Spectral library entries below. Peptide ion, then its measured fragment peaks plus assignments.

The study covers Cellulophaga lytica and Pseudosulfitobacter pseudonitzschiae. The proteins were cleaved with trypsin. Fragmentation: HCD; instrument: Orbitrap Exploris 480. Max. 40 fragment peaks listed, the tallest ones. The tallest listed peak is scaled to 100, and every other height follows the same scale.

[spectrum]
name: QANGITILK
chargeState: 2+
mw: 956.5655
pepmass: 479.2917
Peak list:
120.081  15
129.102  19 <y1-H2O+>
130.086  14 <y1-NH3+>
136.076  3
147.113  25 <y1+>
155.081  9
171.113  24
172.107  5 <a2+>
199.107  9
217.134  16
218.150  7
245.129  11
251.122  5
260.196  11 <y2+>
279.116  5
297.121  3 <b3-NH3+>
319.198  10
346.177  5
354.139  7 <b4-NH3+>
364.185  5
373.283  4 <y3+>
376.170  4
422.203  8
429.215  100
464.251  4
470.285  25 <parent-H2O++>
470.801  7
474.329  16 <y4+>
482.261  21
533.237  4
567.296  5 <b6-H2O+>
613.302  47
640.277  3
644.438  8 <y6+>
662.366  3
680.372  6 <b7-H2O+>
758.479  10 <y7+>
760.371  84
829.517  4 <y8+>
857.425  18
Certainty: very high

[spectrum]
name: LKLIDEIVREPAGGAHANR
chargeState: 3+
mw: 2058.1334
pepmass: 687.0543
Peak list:
101.057  4
101.113  3
110.071  5 <imm H>
129.102  66
175.119  7 <y1+>
185.165  4
197.165  3
199.181  4
201.123  4
242.187  18 <b2+>
270.181  6
327.204  6
337.259  4 <b3-H2O+>
355.271  11 <b3+>
383.267  5
426.278  4
468.353  3 <b4+>
568.289  3 <y5+>
617.822  5 <y12++>
649.358  17 <y18+++>
669.424  6
670.398  7
674.363  7 <y13++>
678.341  3
681.388  4
682.600  4
682.849  4
738.888  19 <y14++>
746.411  3
796.401  38 <y15++>
830.366  3
846.393  5
850.430  6 <y9+>
852.944  48 <y16++>
900.976  5 <y17-NH3++>
909.487  100 <y17++>
973.531  3 <y18++>
974.020  3
1147.540  4
1160.564  4
Certainty: very high